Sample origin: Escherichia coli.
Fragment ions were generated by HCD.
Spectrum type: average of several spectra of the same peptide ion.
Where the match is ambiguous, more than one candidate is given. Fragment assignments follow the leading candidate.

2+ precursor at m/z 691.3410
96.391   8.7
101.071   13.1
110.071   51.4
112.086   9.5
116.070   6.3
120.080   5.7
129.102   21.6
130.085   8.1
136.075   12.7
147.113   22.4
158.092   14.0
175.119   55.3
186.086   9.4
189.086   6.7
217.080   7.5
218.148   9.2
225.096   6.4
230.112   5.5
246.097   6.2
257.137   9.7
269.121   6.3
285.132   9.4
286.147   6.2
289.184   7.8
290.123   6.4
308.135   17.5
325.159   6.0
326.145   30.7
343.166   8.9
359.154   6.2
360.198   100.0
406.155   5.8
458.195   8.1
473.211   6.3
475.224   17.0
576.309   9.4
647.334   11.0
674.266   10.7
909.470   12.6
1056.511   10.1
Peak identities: [(101.071, "imm Q"), (110.071, "imm H"), (120.080, "imm F"), (129.102, "y1-H2O"), (130.085, "y1-NH3"), (136.075, "imm Y"), (147.113, "y1"), (189.086, "b2"), (218.148, "y2"), (289.184, "y3"), (308.135, "b3-H2O"), (326.145, "b3"), (359.154, "TQE internal"), (473.211, "b4"), (647.334, "y6"), (909.470, "y8"), (1056.511, "y9")]
Assignment: TSHFYVTQEAAK
Probability: 99%
Modified residues: none | Molecular formula: C62H92N16O20 | Calculated monoisotopic mass: 1380.6674 Da | Bond coverage: 7 of 11 | From protein: Acetate kinase (ackA, P0A6A3) | Taxon: Escherichia coli